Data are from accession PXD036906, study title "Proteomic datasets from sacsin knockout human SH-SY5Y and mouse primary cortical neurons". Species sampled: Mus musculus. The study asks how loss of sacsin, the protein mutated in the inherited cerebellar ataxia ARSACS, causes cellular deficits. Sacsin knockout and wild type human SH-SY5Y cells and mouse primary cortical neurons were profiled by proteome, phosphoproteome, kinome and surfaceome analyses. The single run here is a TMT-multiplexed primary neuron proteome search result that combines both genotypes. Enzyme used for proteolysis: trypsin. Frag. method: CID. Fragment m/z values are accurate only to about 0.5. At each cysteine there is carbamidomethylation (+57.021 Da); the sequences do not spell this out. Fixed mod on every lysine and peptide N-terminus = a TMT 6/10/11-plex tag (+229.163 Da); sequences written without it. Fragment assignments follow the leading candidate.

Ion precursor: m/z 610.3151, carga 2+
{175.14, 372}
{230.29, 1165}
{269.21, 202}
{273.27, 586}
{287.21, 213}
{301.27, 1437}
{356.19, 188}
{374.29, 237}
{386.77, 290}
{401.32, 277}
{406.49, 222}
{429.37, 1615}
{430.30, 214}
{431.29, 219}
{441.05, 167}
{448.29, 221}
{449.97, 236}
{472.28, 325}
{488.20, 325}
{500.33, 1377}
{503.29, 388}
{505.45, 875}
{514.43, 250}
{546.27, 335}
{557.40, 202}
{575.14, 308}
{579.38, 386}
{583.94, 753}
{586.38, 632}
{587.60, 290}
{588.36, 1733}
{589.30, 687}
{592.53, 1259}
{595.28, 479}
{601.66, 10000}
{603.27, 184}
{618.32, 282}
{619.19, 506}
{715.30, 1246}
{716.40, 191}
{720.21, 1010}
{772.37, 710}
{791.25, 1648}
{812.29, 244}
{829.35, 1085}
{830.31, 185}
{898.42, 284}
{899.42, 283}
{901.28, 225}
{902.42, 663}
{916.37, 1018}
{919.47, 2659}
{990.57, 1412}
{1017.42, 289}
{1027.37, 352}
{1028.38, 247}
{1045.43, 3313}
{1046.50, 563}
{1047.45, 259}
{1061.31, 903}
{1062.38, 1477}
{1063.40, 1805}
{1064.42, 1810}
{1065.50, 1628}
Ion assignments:
ion	m/z
y(1)	175.14
a(1)	273.27
y(2)-NH3	287.21
b(1)	301.27
a(2)	401.32
b(2)	429.37
y(4)-NH3	431.29
y(4)	448.29
a(3)	472.28
y(5)-NH3	488.20
b(3)	500.33
y(5)	505.45
parent-H2O^2	601.66
y(6)	619.19
b(5)	715.30
b(5) iso1	716.40
y(7)	720.21
b(6)	772.37
y(8)	791.25
b(7)-NH3	812.29
b(7)	829.35
b(7) iso1	830.31
b(8)-H2O	898.42
y(9)-H2O	901.28
y(9)-NH3	902.42
b(8)	916.37
y(9)	919.47
b(9)-H2O	1027.37
b(9)	1045.43
b(9) iso1	1046.50
Possible identities:
* AQATNGGSER (0.99)
Modifications: only the fixed ones | Monoisotopic mass: 1218.6156 Da | Share of listed intensity explained: 61% | Cleavages seen: 9 of 9 | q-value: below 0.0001 | Species: Mus musculus | Neutral mass: 1218.616 Da